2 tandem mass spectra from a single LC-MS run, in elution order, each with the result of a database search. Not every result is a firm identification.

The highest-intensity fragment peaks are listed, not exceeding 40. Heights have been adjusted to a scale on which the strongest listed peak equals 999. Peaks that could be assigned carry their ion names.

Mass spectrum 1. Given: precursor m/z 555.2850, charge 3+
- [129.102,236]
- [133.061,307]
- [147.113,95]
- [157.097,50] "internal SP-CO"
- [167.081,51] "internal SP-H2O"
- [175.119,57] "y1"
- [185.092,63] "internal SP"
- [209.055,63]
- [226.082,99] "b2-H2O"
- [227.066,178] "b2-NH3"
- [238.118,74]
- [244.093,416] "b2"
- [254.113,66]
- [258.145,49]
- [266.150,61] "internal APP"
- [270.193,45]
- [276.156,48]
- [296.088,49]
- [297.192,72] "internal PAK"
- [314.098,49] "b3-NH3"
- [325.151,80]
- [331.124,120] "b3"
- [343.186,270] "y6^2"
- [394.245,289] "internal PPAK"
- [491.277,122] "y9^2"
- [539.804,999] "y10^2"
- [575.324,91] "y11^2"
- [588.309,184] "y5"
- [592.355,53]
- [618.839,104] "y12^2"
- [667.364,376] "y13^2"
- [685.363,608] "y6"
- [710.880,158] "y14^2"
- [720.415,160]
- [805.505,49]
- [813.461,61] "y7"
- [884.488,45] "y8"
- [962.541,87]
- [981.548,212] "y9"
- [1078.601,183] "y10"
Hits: {"NQ[Deamidated]SPSAPPAKPPSTQR": "55%", "N[Deamidated]QSPSAPPAKPPSTQR": "45%"}

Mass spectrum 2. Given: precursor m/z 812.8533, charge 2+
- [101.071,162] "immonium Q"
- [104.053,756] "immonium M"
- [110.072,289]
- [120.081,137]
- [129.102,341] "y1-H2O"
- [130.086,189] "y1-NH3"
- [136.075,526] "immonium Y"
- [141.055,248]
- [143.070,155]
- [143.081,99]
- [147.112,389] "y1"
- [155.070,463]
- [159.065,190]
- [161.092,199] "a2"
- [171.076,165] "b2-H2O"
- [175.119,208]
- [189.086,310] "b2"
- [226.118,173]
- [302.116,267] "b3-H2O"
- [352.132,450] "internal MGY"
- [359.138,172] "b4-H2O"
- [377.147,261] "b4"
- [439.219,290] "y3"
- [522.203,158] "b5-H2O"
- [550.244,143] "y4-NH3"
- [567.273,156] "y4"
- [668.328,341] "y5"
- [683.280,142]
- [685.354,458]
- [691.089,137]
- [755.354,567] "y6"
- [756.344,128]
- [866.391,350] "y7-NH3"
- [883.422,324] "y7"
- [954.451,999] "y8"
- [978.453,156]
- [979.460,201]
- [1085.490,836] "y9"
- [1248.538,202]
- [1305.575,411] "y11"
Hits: {"STMGYMAQSTQYEK": "99%"}
Formula: C68H105N17O25S2
Error: +0.7 ppm
Explained intensity: 72%

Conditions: Sample: Homo sapiens. Part of the Human Proteome Project chromosome-centric effort to find missing proteins in ejaculated human spermatozoa. Sperm proteins were fractionated and analysed by shotgun LC-MS/MS, with candidate missing proteins validated by targeted LC-SRM and antibody-based methods. The sample: material: ejaculated spermatozoa. Fragmented by HCD.